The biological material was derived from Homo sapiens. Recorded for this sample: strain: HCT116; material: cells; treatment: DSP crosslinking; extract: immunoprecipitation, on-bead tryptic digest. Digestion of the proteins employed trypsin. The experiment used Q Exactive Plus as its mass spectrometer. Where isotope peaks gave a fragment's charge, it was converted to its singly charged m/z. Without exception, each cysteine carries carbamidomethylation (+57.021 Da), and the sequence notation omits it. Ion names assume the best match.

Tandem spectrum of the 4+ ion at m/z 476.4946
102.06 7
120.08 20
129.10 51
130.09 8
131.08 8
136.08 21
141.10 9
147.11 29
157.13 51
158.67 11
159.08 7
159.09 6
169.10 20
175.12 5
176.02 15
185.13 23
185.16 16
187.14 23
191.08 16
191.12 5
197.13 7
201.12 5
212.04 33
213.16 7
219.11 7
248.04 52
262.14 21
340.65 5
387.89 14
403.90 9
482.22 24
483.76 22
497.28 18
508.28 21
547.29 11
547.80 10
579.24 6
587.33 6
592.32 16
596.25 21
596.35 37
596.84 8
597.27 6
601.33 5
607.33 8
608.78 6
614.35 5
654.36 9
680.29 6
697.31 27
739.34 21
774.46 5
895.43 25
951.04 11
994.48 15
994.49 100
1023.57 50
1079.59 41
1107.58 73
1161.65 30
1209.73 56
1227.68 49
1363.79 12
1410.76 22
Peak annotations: {"b9": 994.49, "b10": 1107.58, "y1-H2O": 129.10, "a10": 1079.59, "y1": 147.11, "y6": 697.31, "b8": 895.43, "y4": 482.22, "Imm-Y": 136.08, "y2": 262.14, "b12++": 654.36, "a2": 131.08, "y1-NH3": 130.09, "b2": 159.08, "Imm-E": 102.06, "y5-NH3": 579.24, "y6-NH3": 680.29, "y6-NH3++": 340.65}
First choice: SADHKNLEVIVTNGYDK, firm, 99%
PTMs: none | Formula: C82H131N23O29 | Theoretical neutral mass: 1901.9483 Da | Share of listed intensity explained: 36% | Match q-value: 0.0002 | Observed mass: 1901.949 Da